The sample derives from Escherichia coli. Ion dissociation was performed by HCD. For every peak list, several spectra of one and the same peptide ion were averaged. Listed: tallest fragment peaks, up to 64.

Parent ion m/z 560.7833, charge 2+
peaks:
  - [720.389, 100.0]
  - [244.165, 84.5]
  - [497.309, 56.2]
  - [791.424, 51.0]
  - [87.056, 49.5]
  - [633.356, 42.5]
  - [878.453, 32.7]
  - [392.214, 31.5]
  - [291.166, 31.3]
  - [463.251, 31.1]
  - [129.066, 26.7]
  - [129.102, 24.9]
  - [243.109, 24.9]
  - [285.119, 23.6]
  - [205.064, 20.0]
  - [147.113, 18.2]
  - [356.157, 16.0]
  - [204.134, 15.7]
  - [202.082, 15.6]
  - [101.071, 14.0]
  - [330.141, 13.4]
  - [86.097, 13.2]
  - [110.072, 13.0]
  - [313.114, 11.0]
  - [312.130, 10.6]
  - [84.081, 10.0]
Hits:
1. AGNSASGLATSGK	confident
Monoisotopic mass: 1119.5520 Da | Explained intensity: 73% | Backbone bonds with an ion: 10 of 12 | Protein match: Antigen 43 (flu, P39180) | Protein positions: 645-657
Peak identities: 720.39 y8, 791.42 y9, 87.06 imm(N), 633.36 y7, 878.45 y10, 392.21 y4, 291.17 y3, 463.25 y5, 129.07 b2, 129.10 y1-H2O, 243.11 b3, 147.11 y1, 204.13 y2, 202.08 internal-NS, 101.07 a2, 330.14 b4, 86.10 imm(L/I), 313.11 b4-NH3, 312.13 b4-H2O, 84.08 imm(K-NH3)